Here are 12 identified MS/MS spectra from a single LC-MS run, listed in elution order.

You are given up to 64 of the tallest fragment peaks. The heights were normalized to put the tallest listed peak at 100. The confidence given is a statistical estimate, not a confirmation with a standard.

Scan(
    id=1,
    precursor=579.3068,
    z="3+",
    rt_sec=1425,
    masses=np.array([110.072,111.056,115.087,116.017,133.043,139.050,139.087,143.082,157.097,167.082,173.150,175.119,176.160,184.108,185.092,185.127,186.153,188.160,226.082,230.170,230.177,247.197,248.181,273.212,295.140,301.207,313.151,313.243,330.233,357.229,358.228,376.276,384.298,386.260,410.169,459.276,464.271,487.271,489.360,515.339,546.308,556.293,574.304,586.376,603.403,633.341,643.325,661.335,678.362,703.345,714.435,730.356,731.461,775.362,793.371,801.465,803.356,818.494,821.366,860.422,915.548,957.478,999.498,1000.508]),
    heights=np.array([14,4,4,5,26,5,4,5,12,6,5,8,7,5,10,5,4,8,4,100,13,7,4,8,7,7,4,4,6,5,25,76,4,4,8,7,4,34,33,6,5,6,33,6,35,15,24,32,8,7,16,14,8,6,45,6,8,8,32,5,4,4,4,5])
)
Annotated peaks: 376.276: y1 | 489.360: y2 | 603.403: y3 | 731.461: y4 | 818.494: y5 | 915.548: y6 | 358.228: b1 | 487.271: b2 | 574.304: b3 | 661.335: b4 | 821.366: b5 | 586.376: y3-17 | 714.435: y4-17 | 801.465: y5-17 | 556.293: b3-18 | 643.325: b4-18 | 803.356: b5-18 | 330.233: a1 | 459.276: a2 | 546.308: a3 | 633.341: a4 | 793.371: a5 | 157.097: internal PS-28 | 167.082: internal PS-18 | 185.092: internal PS | 295.140: internal PSQ-18 | 313.151: internal PSQ | 133.043: imm(C(cam)) | 230.170: cleaved tag
Proposed peptide: [TMT6plex]-QESSC[Carbamidomethyl]PSQNLK[TMT6plex] (confidence 99%)
PTMs: a TMT 6/10/11-plex tag on the N-terminus, carbamidomethylation on C5 and a TMT 6/10/11-plex tag on K11 | Mass error: +0.5 ppm | Backbone bonds with an ion: 10 of 10 | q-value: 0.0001

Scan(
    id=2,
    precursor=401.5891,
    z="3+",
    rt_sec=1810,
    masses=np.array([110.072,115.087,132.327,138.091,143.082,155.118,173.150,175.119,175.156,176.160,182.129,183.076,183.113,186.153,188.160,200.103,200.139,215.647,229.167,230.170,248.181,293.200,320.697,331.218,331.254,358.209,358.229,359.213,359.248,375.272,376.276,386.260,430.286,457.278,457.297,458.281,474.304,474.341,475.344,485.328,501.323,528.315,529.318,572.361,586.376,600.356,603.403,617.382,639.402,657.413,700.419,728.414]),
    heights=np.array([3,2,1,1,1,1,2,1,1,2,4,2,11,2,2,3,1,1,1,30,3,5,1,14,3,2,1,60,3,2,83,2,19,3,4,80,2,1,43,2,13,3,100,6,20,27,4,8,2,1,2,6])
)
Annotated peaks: 376.276: y1 | 475.344: y2 | 603.403: y3 | 359.213: b1 | 458.281: b2 | 529.318: b3 | 600.356: b4 | 728.414: b5 | 359.248: y1-17 | 586.376: y3-17 | 657.413: y4-17 | 331.218: a1 | 430.286: a2 | 501.323: a3 | 572.361: a4 | 700.419: a5 | 115.087: internal AA-28 | 143.082: internal AA | 200.103: internal AQ | 230.170: cleaved tag
Proposed peptide: [TMT6plex]-EVAAQVK[TMT6plex] (confidence 99%)
PTMs: a TMT 6/10/11-plex tag on the N-terminus and a TMT 6/10/11-plex tag on K7 | Mass error: +1.5 ppm | Backbone bonds with an ion: 6 of 6 | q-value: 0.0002

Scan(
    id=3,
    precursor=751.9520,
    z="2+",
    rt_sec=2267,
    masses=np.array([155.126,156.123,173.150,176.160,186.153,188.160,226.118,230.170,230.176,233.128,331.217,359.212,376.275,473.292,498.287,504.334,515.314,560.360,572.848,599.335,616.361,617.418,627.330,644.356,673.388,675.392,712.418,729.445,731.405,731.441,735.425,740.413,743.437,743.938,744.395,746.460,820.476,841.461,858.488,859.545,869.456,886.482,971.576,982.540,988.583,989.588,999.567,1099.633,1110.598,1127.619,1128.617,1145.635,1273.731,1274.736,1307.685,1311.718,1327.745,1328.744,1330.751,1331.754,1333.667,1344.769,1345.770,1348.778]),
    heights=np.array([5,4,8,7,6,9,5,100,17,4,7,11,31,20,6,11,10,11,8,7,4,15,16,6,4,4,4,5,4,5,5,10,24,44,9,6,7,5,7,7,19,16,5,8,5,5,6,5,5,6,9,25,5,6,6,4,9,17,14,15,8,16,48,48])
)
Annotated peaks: 376.275: y1 | 504.334: y2 | 617.418: y3 | 746.460: y4 | 859.545: y5 | 988.583: y6 | 572.848: y7^2 | 359.212: b1 | 515.314: b2 | 644.356: b3 | 886.482: b5 | 999.567: b6 | 1127.619: b7 | 498.287: b2-17 | 627.330: b3-17 | 740.413: b4-17 | 869.456: b5-17 | 982.540: b6-17 | 1110.598: b7-17 | 331.217: a1 | 616.361: a3 | 858.488: a5 | 971.576: a6 | 1099.633: a7 | 743.437: precursor-17^2 | 230.170: cleaved tag | 989.588: y6 iso1 | 1128.617: b7 iso1
Proposed peptide: [TMT6plex]-ERELELQK[TMT6plex] (confidence 99%)
PTMs: a TMT 6/10/11-plex tag on the N-terminus and a TMT 6/10/11-plex tag on K8 | Mass error: +1.6 ppm | Backbone bonds with an ion: 7 of 7 | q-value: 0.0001

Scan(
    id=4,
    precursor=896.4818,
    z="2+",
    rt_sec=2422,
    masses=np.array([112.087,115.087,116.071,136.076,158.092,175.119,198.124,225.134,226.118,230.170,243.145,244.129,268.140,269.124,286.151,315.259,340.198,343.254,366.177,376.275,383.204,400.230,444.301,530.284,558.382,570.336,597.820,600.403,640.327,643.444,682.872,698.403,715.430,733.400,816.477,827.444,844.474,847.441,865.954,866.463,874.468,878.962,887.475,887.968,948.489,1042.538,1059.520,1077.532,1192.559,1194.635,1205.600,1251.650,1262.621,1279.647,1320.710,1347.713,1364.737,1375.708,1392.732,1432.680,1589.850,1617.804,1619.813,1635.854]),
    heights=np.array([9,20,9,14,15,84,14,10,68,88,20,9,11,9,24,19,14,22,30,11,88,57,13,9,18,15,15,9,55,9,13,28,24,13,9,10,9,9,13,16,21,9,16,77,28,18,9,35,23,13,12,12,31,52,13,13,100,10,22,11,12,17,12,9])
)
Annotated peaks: 175.119: y1 | 400.230: y3 | 570.336: y5 | 733.400: y6 | 847.441: y7 | 948.489: y8 | 1077.532: y9 | 1192.559: y10 | 343.254: b1 | 444.301: b2 | 600.403: b3 | 715.430: b4 | 844.474: b5 | 530.284: b7^2 | 1279.647: b9 | 640.327: b9^2 | 1392.732: b10 | 158.092: y1-17 | 286.151: y2-17 | 383.204: y3-17 | 1059.520: y9-18 | 1432.680: y12-17 | 698.403: b4-17 | 827.444: b5-17 | 1042.538: b7-17 | 1205.600: b8-17 | 1262.621: b9-17 | 1375.708: b10-17 | 315.259: a1 | 816.477: a5 | 1251.650: a9 | 1364.737: a10 | 887.475: precursor-18^2 | 887.968: precursor-17^2 | 198.124: internal PQ-28 | 226.118: internal PQ | 112.087: imm(R-17) | 136.076: imm(Y) | 230.170: cleaved tag
Proposed peptide: [TMT6plex]-LTRDETNYGIPQR (confidence 99%)
PTMs: a TMT 6/10/11-plex tag on the N-terminus | Mass error: +0.7 ppm | Backbone bonds with an ion: 11 of 12 | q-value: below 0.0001

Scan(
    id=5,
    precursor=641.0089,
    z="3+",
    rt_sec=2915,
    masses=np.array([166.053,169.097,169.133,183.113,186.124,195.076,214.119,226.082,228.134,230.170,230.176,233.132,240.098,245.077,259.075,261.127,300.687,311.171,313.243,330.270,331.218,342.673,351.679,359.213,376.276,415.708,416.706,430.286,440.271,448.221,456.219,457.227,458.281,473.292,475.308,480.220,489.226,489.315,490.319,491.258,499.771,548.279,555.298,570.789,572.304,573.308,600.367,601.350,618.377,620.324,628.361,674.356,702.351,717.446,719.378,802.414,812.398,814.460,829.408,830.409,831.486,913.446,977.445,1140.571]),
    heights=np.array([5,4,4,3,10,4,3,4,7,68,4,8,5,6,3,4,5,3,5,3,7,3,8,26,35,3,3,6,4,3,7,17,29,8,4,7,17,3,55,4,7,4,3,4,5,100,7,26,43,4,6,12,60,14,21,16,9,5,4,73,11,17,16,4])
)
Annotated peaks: 376.276: y1 | 490.319: y2 | 618.377: y3 | 717.446: y4 | 831.486: y5 | 359.213: b1 | 458.281: b2 | 573.308: b3 | 702.351: b4 | 830.409: b5 | 977.445: b6 | 473.292: y2-17 | 600.367: y3-18 | 601.350: y3-17 | 814.460: y5-17 | 440.271: b2-18 | 555.298: b3-18 | 812.398: b5-18 | 913.446: b6-64 | 1140.571: b8-64 | 331.218: a1 | 430.286: a2 | 674.356: a4 | 802.414: a5 | 186.124: internal NV-28 | 214.119: internal NV | 228.134: internal LN | 233.132: internal M[Oxidation]L-28 | 245.077: internal DE | 261.127: internal M[Oxidation]L | 456.219: internal NVQN | 230.170: cleaved tag
Proposed peptide: [TMT6plex]-EVDEQM[Oxidation]LNVQNK[TMT6plex] (confidence 99%)
PTMs: a TMT 6/10/11-plex tag on the N-terminus, oxidation on M6 and a TMT 6/10/11-plex tag on K12 | Mass error: +1.1 ppm | Backbone bonds with an ion: 11 of 11 | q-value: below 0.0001

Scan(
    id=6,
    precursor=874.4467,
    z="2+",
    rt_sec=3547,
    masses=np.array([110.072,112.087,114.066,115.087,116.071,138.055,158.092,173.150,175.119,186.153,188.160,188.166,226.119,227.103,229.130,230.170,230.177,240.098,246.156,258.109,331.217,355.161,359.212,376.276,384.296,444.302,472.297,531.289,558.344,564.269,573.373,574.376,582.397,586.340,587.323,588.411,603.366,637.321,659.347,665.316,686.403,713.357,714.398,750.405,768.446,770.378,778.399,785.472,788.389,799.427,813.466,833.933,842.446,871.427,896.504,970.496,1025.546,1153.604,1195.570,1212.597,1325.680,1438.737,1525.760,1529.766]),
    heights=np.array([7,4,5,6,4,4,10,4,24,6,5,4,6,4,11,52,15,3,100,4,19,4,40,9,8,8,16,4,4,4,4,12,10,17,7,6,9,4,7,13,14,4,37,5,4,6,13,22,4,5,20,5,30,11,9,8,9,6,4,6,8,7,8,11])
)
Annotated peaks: 175.119: y1 | 246.156: y2 | 531.289: y5 | 659.347: y6 | 788.389: y7 | 359.212: b1 | 472.297: b2 | 586.340: b3 | 714.398: b4 | 813.466: b5 | 158.092: y1-17 | 229.130: y2-17 | 770.378: y7-18 | 871.427: y8-64 | 970.496: y9-64 | 1212.597: y11-64 | 1325.680: y12-64 | 896.504: b6-64 | 1025.546: b7-64 | 1153.604: b8-64 | 1438.737: b11-64 | 331.217: a1 | 444.302: a2 | 558.344: a3 | 686.403: a4 | 785.472: a5 | 842.446: precursor-64^2 | 240.098: internal EQ-18 | 258.109: internal EQ | 112.087: imm(R-17) | 230.170: cleaved tag
Proposed peptide: [TMT6plex]-ELNQVM[Oxidation]EQLGDAR (confidence 99%)
PTMs: a TMT 6/10/11-plex tag on the N-terminus and oxidation on M6 | Mass error: +0.9 ppm | Backbone bonds with an ion: 10 of 12 | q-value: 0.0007

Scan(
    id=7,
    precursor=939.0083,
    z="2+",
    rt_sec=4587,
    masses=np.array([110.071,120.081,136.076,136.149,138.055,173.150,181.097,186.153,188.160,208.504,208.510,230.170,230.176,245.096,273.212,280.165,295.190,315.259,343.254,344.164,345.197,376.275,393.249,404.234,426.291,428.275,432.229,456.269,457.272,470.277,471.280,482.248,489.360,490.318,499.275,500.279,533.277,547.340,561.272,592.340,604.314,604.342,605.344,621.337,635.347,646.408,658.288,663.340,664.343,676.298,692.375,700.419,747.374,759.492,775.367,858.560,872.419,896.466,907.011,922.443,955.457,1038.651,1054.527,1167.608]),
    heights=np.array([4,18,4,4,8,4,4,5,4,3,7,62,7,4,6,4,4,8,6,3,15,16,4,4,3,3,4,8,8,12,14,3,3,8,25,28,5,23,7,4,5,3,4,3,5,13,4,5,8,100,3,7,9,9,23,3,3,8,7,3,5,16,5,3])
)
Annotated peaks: 376.275: y1 | 490.318: y2 | 547.340: y3 | 646.408: y4 | 759.492: y5 | 858.560: y6 | 345.197: b1 | 432.229: b2 | 561.272: b3 | 676.298: b4 | 775.367: b5 | 872.419: b6 | 1038.651: y8-64 | 658.288: b4-18 | 955.457: b7-64 | 1054.527: b8-64 | 1167.608: b9-64 | 404.234: a2 | 533.277: a3 | 747.374: a5 | 907.011: precursor-64^2 | 344.164: internal VPM[Oxidation] | 230.170: cleaved tag
Proposed peptide: [TMT6plex]-DSEDVPM[Oxidation]VLVGNK[TMT6plex] (confidence 99%)
PTMs: a TMT 6/10/11-plex tag on the N-terminus, oxidation on M7 and a TMT 6/10/11-plex tag on K13 | Mass error: +0.2 ppm | Backbone bonds with an ion: 12 of 12 | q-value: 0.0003

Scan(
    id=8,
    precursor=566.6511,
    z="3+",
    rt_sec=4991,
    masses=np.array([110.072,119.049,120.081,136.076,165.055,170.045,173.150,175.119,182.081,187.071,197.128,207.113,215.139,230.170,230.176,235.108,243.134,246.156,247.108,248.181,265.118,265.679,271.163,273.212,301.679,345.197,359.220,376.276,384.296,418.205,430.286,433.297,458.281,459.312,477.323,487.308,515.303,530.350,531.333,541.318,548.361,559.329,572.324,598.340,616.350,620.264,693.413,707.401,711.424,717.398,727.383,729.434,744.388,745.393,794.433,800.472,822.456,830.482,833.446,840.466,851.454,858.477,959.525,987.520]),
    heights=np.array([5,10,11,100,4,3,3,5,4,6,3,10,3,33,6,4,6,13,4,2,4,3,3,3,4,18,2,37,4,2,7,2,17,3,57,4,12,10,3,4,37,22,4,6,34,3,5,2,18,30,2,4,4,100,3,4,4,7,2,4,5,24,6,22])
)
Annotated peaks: 376.276: y1 | 477.323: y2 | 548.361: y3 | 711.424: y4 | 840.466: y5 | 345.197: b1 | 458.281: b2 | 559.329: b3 | 616.350: b4 | 745.393: b5 | 858.477: b6 | 987.520: b7 | 459.312: y2-18 | 530.350: y3-18 | 265.679: y3-18^2 | 693.413: y4-18 | 822.456: y5-18 | 541.318: b3-18 | 598.340: b4-18 | 727.383: b5-18 | 430.286: a2 | 531.333: a3 | 717.398: a5 | 830.482: a6 | 959.525: a7 | 187.071: internal GE | 197.128: internal LT-18 | 207.113: internal YA-28 | 215.139: internal LT | 235.108: internal YA | 243.134: internal EL | 136.076: imm(Y) | 230.170: cleaved tag
Proposed peptide: [TMT6plex]-DLTGELEYATK[TMT6plex] (confidence 99%)
PTMs: a TMT 6/10/11-plex tag on the N-terminus and a TMT 6/10/11-plex tag on K11 | Mass error: +1.5 ppm | Backbone bonds with an ion: 10 of 10 | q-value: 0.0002

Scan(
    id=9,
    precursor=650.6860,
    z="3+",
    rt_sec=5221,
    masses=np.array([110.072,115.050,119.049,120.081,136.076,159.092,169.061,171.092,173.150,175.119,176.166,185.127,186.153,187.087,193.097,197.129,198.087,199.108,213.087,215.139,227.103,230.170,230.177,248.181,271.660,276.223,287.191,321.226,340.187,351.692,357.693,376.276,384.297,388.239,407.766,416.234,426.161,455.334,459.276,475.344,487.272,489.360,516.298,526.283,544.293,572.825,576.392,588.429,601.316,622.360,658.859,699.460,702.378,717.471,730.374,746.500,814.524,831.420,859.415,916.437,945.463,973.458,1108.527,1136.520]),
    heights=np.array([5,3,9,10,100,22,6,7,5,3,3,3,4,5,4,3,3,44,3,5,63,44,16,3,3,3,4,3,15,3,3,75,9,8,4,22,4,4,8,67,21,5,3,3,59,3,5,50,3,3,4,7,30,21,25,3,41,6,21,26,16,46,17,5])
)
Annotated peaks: 376.276: y1 | 475.344: y2 | 588.429: y3 | 717.471: y4 | 814.524: y5 | 407.766: y5^2 | 287.191: b1 | 416.234: b2 | 487.272: b3 | 544.293: b4 | 730.374: b5 | 859.415: b6 | 916.437: b7 | 973.458: b8 | 1136.520: b9 | 699.460: y4-18 | 526.283: b4-18 | 388.239: a2 | 459.276: a3 | 516.298: a4 | 702.378: a5 | 831.420: a6 | 945.463: a8 | 1108.527: a9 | 115.050: internal GG | 199.108: internal PE-28 | 227.103: internal PE | 340.187: internal PEI | 136.076: imm(Y) | 159.092: imm(W) | 230.170: cleaved tag
Proposed peptide: [TMT6plex]-GEAGWEGGYPEIVK[TMT6plex] (confidence 99%)
PTMs: a TMT 6/10/11-plex tag on the N-terminus and a TMT 6/10/11-plex tag on K14 | Mass error: +3.1 ppm | Backbone bonds with an ion: 13 of 13 | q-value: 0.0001

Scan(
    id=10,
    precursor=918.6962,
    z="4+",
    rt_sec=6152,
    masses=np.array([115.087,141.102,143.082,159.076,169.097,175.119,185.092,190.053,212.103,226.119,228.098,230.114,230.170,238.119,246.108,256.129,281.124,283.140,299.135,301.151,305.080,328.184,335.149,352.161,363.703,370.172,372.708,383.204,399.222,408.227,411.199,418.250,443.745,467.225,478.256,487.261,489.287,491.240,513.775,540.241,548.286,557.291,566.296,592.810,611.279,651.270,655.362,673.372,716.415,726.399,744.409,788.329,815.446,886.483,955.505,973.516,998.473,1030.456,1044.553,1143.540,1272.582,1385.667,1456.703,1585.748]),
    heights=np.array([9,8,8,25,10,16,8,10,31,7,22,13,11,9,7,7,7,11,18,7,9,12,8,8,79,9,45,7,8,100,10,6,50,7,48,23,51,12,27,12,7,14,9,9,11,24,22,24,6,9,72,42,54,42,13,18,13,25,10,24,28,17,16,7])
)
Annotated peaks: 175.119: y1 | 335.149: y2 | 491.240: y4 | 651.270: y5 | 788.329: y6 | 1030.456: y8 | 1143.540: y9 | 1272.582: y10 | 1385.667: y11 | 1456.703: y12 | 1585.748: y13 | 998.473: y19^2 | 418.250: b2 | 489.287: b3 | 673.372: b5 | 744.409: b6 | 815.446: b7 | 886.483: b8 | 973.516: b9 | 1044.553: b10 | 655.362: b5-18 | 726.399: b6-18 | 955.505: b9-18 | 716.415: a6 | 115.087: internal AA-28 | 141.102: internal AP-28 | 143.082: internal AA | 159.076: internal SA | 169.097: internal AP | 185.092: internal PS | 212.103: internal SAA-18 | 226.119: internal PAG | 228.098: internal SAS-18 | 230.114: internal SAA | 238.119: internal APS-18 | 246.108: internal SAS | 256.129: internal APS | 283.140: internal PAGG | 301.151: internal SAAA | 411.199: internal PAGGGA | 230.170: cleaved tag
Proposed peptide: [TMT6plex]-STAPSAAASASASAAASSPAGGGAEALELLEHC[Carbamidomethyl]GVC[Carbamidomethyl]R (confidence 99%)
PTMs: a TMT 6/10/11-plex tag on the N-terminus, carbamidomethylation on C33 and carbamidomethylation on C36 | Mass error: +1.1 ppm | Backbone bonds with an ion: 20 of 36 | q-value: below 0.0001

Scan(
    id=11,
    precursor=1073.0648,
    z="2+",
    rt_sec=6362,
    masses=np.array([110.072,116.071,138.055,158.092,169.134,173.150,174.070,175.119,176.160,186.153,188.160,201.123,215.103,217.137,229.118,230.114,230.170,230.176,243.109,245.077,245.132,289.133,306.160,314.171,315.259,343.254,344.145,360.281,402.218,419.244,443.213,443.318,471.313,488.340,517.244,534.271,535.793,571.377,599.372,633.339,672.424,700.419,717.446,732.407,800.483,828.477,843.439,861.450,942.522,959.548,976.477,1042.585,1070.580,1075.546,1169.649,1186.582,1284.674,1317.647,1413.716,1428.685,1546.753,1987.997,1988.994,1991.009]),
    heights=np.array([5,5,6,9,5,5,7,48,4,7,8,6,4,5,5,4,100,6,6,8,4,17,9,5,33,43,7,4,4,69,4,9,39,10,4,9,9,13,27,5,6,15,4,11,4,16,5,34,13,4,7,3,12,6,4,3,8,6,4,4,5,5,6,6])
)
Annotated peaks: 175.119: y1 | 306.160: y2 | 419.244: y3 | 534.271: y4 | 633.339: y5 | 732.407: y6 | 861.450: y7 | 976.477: y8 | 1075.546: y9 | 1317.647: y11 | 1546.753: y13 | 343.254: b1 | 471.313: b2 | 599.372: b3 | 700.419: b4 | 828.477: b5 | 942.522: b6 | 1070.580: b7 | 1169.649: b8 | 1284.674: b9 | 1413.716: b10 | 158.092: y1-17 | 289.133: y2-17 | 402.218: y3-17 | 517.244: y4-17 | 843.439: y7-18 | 1186.582: y10-17 | 1428.685: y12-17 | 315.259: a1 | 443.318: a2 | 571.377: a3 | 672.424: a4 | 800.483: a5 | 1042.585: a7 | 201.123: internal EV-28 | 215.103: internal VD | 217.137: internal IM-28 | 229.118: internal EV | 230.114: internal QT | 243.109: internal QN | 245.077: internal DE | 245.132: internal IM | 314.171: internal VVD | 344.145: internal VDE | 443.213: internal VDEV | 230.170: cleaved tag
Proposed peptide: [TMT6plex]-LQQTQNQVDEVVDIMR (confidence 99%)
PTMs: a TMT 6/10/11-plex tag on the N-terminus | Mass error: +2.4 ppm | Backbone bonds with an ion: 15 of 15 | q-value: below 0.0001

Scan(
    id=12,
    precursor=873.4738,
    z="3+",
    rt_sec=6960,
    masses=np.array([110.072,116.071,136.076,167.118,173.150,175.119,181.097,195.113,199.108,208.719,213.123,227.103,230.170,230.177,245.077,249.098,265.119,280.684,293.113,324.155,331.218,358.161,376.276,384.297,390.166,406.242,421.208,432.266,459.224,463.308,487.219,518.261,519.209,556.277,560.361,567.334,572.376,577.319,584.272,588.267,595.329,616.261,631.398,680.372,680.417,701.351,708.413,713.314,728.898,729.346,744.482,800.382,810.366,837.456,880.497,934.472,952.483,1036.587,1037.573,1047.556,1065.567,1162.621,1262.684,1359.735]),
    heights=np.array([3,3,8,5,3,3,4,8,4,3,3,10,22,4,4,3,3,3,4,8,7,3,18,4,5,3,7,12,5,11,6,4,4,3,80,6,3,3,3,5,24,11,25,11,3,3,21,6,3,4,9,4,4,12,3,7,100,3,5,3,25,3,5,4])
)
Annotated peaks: 376.276: y1 | 463.308: y2 | 560.361: y3 | 280.684: y3^2 | 631.398: y4 | 744.482: y5 | 1036.587: y7 | 1262.684: y9 | 1359.735: y10 | 680.372: y10^2 | 728.898: y11^2 | 331.218: b1 | 432.266: b2 | 595.329: b3 | 708.413: b4 | 837.456: b5 | 952.483: b6 | 1065.567: b7 | 1162.621: b8 | 577.319: b3-18 | 934.472: b6-18 | 1047.556: b7-18 | 567.334: a3 | 680.417: a4 | 1037.573: a7 | 167.118: internal PP-28 | 195.113: internal PP | 199.108: internal PE-28 | 227.103: internal PE | 245.077: internal ED | 265.119: internal TY | 293.113: internal EY | 324.155: internal PPE | 358.161: internal LED | 390.166: internal PEY | 421.208: internal PPPE | 487.219: internal PPEY | 518.261: internal PPPPE | 519.209: internal PEYE | 584.272: internal PPPEY | 616.261: internal PPEYE | 713.314: internal PPPEYE | 729.346: internal PPEYEL | 136.076: imm(Y) | 230.170: cleaved tag
Proposed peptide: [TMT6plex]-TTYLEDLPPPPEYELAPSK[TMT6plex] (confidence 99%)
PTMs: a TMT 6/10/11-plex tag on the N-terminus and a TMT 6/10/11-plex tag on K19 | Mass error: +2.4 ppm | Backbone bonds with an ion: 16 of 18 | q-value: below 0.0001

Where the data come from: Source organism: Homo sapiens. Experimental condition: run type: fraction series; material: cells; fraction: 3. Cleavage enzyme: trypsin. Instrument: Q Exactive HF; fragmentation: HCD.